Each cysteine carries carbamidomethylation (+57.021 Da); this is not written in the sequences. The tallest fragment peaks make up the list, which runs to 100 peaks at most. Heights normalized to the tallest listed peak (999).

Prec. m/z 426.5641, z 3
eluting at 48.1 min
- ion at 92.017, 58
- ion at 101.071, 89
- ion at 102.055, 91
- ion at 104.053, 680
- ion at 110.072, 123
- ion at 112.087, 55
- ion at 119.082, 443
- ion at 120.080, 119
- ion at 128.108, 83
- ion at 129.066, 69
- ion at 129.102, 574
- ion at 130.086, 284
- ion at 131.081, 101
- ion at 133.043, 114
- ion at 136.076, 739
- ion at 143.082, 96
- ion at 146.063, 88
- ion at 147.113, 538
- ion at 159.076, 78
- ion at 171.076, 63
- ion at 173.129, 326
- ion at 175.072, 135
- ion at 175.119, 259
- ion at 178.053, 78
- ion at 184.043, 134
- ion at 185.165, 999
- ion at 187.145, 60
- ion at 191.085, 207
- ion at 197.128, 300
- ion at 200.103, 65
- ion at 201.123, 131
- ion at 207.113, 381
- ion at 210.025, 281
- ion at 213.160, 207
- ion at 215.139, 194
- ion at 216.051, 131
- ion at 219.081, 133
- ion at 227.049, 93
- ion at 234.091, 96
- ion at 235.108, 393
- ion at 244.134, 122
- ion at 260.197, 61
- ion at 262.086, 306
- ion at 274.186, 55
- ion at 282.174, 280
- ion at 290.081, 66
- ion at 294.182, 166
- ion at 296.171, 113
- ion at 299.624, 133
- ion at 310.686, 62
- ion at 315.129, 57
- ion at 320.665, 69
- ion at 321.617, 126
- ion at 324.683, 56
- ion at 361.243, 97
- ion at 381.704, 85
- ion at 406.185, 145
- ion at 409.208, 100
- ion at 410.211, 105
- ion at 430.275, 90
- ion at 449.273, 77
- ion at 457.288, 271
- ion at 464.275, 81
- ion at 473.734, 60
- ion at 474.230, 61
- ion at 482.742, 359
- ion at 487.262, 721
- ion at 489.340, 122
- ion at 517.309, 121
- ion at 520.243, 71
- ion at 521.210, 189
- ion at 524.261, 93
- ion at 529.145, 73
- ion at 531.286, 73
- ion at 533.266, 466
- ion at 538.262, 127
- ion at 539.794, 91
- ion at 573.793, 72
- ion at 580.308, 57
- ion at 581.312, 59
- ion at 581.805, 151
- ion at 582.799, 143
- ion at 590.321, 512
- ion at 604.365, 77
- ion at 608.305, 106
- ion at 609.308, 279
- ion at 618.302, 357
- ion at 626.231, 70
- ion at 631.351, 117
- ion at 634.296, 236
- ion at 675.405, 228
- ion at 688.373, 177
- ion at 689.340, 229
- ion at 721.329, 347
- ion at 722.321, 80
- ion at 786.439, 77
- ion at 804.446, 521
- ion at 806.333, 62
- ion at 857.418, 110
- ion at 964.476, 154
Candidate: LVTCEADKTIK
Confidence in the match: 99%
Could also be: -
Monoisotopic mass: 1276.6697 Da
Error: +0.6 ppm
Share of listed intensity explained: 29%
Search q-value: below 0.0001
Precursor neutral mass: 1276.670 Da
Peaks accounted for:
- y1 +K, 147.113
- y2 +I, 260.197
- y3 +T, 361.243
- y4 +K, 489.340
- y5 +D, 604.365
- y6 +A, 675.405
- y7 +E, 804.446
- y8 +C, 964.476
- y8²⁺, 482.742
- y9²⁺ +T, 533.266
- y10²⁺ +V, 582.799
- b2 +LV, 213.160
- y1-H2O, 129.102
- y1-NH3, 130.086
- y7-H2O, 786.439
- y8-H2O²⁺, 473.734
- y9-H2O²⁺, 524.261
- y10-H2O²⁺, 573.793
- a2, 185.165
- imm(E), 102.055
- imm(C(cam)), 133.043

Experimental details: Origin (species): Arabidopsis thaliana. Experimental condition: material: seedlings, GFP immunoprecipitate. Peptides were generated by digestion with trypsin. The measurements were made on Q Exactive Plus.